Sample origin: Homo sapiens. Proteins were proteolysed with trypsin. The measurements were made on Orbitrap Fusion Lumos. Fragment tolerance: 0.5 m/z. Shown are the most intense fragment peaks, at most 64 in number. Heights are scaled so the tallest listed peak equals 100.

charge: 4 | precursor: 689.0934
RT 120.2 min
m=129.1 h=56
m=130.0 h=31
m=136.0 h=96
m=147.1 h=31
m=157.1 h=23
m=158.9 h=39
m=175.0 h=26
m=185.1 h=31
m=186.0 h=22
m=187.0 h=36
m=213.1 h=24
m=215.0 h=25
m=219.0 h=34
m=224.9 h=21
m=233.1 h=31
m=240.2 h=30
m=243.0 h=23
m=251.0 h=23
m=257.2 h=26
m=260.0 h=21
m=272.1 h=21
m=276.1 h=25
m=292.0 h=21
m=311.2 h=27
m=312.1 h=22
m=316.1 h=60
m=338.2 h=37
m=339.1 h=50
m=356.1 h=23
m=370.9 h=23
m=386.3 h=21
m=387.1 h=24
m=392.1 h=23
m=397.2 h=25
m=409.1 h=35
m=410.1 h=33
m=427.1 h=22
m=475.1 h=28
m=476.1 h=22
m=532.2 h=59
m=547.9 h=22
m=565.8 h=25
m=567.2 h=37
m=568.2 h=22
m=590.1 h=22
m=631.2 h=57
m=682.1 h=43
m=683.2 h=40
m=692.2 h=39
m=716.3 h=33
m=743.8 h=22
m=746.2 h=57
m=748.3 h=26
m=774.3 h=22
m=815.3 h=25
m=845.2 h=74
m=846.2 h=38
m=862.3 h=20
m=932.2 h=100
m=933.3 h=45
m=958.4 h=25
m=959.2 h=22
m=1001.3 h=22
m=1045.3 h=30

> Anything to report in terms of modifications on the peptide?
No, nothing to report.

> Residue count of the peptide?
The peptide is 24 residues long.

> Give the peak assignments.
y1-H2O (129.1); Imm-Y (136.0); y1 (147.1); y2-NH3 (243.0); y2 (260.0); b7^2+ (409.1); b10^2+ (567.2); b11^2+ (631.2); b13-H2O^2+ (743.8); y7 or b6 (746.2); b9-NH3 (1045.3)

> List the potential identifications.
LKEEDMAMNAQQDNILYQTVTGLK, 95%